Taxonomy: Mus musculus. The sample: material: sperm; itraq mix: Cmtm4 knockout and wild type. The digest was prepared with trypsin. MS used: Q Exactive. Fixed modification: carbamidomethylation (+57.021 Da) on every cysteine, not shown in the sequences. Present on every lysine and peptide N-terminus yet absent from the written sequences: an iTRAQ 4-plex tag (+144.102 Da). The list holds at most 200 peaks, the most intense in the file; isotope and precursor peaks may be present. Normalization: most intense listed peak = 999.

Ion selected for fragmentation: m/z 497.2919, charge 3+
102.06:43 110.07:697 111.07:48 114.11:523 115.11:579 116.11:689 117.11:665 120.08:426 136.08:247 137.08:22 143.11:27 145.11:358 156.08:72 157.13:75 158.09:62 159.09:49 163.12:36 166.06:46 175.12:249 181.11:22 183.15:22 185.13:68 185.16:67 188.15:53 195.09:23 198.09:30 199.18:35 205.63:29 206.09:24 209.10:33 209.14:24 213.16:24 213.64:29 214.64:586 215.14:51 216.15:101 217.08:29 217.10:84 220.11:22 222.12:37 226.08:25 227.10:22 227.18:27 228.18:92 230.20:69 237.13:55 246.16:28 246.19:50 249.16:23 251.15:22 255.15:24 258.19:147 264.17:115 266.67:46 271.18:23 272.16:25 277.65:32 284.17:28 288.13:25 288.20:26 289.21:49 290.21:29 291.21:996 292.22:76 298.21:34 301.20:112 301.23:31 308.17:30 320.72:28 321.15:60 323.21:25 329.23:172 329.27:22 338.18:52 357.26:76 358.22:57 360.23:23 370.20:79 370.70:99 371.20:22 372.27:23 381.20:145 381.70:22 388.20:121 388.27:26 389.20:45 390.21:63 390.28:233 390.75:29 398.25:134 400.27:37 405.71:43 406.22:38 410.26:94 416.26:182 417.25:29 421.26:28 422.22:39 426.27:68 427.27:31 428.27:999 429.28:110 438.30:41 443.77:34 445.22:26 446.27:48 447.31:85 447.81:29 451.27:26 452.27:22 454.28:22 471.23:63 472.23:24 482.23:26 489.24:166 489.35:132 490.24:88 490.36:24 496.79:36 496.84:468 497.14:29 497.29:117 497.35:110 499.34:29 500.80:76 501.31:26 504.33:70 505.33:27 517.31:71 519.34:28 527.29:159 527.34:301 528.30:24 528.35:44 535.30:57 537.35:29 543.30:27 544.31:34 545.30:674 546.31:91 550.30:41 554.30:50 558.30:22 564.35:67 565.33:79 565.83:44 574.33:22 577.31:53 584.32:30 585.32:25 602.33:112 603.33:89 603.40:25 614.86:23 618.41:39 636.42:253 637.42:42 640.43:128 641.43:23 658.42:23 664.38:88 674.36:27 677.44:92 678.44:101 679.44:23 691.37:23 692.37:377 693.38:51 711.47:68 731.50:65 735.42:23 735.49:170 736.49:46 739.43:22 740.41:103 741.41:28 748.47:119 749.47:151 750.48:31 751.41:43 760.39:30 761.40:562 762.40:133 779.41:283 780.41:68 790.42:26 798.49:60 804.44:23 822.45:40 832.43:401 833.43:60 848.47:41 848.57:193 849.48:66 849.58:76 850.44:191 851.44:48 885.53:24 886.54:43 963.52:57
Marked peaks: 291.21: y1 | 428.27: y2 | 214.64: y2 2+ | 527.34: y3 | 264.17: y3 2+ | 640.43: y4 | 320.72: y4 2+ | 711.47: y5 | 798.49: y6 | 216.15: b1 | 329.23: b2 | 416.26: b3 | 545.30: b4 | 692.37: b5 | 779.41: b6 | 850.44: b7 | 963.52: b8 | 410.26: y2-H2O | 390.75: y6-H2O 2+ | 398.25: b3-H2O | 527.29: b4-H2O | 674.36: b5-H2O | 761.40: b6-H2O | 832.43: b7-H2O | 188.15: a1 | 301.23: a2 | 388.27: a3 | 517.31: a4 | 664.38: a5 | 751.41: a6 | 822.45: a7 | 497.29: prec 3+ | 157.13: internal-AL-CO | 185.13: internal-AL | 185.16: internal-LV-CO | 209.14: internal-VH-CO | 213.16: internal-LV | 217.08: internal-SE | 237.13: internal-VH | 272.16: internal-SAL | 421.26: internal-ALVH | 102.06: Imm-E | 110.07: Imm-H | 120.08: Imm-F | 145.11: tag ion | 114.11: tag reporter | 115.11: tag reporter | 116.11: tag reporter | 117.11: tag reporter | 111.07: Imm-H 13C | 215.14: y2 2+ 13C | 292.22: y1 13C | 429.28: y2 13C | 528.30: b4-H2O 13C | 528.35: y3 13C | 546.31: b4 13C | 641.43: y4 13C | 693.38: b5 13C | 762.40: b6-H2O 13C | 780.41: b6 13C | 833.43: b7-H2O 13C | 851.44: b7 13C
Top candidate: ALSEFSALVHK (very strong)
Theoretical neutral mass: 1488.8544 Da; Matched intensity: 61%; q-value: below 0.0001; Protein match: CD109 antigen (Cd109, Q8R422); Residues: 1191-1201; Protein's organism: Mus musculus; Neutral mass: 1488.854 Da; Order not shown by the fragments: none